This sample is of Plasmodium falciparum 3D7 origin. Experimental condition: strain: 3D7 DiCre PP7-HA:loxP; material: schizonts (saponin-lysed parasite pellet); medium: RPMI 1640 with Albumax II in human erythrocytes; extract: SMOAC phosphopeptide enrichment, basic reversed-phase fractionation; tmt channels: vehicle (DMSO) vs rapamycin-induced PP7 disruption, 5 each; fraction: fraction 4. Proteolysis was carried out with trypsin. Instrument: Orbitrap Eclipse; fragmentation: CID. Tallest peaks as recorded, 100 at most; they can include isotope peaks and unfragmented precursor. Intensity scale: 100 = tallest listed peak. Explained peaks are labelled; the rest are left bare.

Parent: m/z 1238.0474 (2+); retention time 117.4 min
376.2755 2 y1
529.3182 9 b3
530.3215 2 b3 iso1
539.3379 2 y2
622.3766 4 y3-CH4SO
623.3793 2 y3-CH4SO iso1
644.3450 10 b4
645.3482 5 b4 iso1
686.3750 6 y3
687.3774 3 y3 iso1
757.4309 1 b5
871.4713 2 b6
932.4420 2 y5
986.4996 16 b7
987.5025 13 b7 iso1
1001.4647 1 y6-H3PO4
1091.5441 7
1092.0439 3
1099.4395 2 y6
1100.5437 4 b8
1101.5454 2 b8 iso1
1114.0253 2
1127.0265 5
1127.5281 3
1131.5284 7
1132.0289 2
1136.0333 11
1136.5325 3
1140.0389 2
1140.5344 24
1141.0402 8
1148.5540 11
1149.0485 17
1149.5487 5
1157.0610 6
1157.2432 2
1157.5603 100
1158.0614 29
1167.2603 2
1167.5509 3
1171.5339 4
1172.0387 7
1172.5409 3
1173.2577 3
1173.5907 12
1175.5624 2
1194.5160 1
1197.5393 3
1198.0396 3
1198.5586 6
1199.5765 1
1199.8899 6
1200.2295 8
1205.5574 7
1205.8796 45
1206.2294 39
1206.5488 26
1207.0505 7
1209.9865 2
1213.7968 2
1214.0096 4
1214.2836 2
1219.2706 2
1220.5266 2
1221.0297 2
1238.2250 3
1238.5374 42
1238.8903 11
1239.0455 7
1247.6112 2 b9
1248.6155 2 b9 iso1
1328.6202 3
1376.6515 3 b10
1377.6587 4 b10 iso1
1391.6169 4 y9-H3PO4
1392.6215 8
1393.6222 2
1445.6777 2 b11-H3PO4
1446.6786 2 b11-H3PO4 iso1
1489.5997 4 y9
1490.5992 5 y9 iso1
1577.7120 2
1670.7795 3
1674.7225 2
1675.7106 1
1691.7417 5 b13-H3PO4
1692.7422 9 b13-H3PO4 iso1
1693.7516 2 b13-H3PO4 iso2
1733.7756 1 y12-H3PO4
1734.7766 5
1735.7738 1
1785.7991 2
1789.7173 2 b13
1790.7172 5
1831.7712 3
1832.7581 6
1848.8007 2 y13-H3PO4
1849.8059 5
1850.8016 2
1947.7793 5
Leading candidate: (+229.16)-AIDDLNDNFES(+79.97)MDM(+15.99)YK(+229.16), confident, 99%
Modifications: a TMT 6/10/11-plex tag on the N-terminus, phosphorylation on S11, oxidation on M14 and a TMT 6/10/11-plex tag on K16; Formula: C97[13C]8H162N21[15N]2O39PS2; Monoisotopic mass: 2474.0788 Da; Intensity explained: 20%; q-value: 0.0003; Organism: Plasmodium falciparum; Measured neutral mass: 2474.080 Da